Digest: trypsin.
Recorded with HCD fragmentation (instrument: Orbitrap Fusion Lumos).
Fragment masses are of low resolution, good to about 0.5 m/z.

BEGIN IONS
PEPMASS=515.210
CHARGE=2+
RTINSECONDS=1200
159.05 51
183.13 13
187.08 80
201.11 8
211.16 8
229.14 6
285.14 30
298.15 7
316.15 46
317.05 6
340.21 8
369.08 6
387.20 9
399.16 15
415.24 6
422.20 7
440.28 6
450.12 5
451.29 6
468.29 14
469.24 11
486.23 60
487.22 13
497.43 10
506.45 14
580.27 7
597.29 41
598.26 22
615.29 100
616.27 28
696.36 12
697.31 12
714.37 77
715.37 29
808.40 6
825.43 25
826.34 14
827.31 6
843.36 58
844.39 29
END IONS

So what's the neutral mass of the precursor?
From (m/z − 1.00728) × 2 we get 1028.405 Da.

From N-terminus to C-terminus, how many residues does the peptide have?
Its length is 9 residues.

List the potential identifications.
GEEVESNHE
Match probability: 99%

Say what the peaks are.
ion	m/z
y2	285.14
y3	399.16
y4	486.23
y5	615.29
y6	714.37
y7	843.36
y7++	422.20
b2	187.08
b3	316.15
b4	415.24
y4-H2O	468.29
y6-H2O	696.36
y7-H2O	825.43
b3-H2O	298.15
a2	159.05
a4	387.20
precursor-H2O++	506.45
y4 isotope	487.22
y5 isotope	616.27
y6 isotope	715.37
y7 isotope	844.39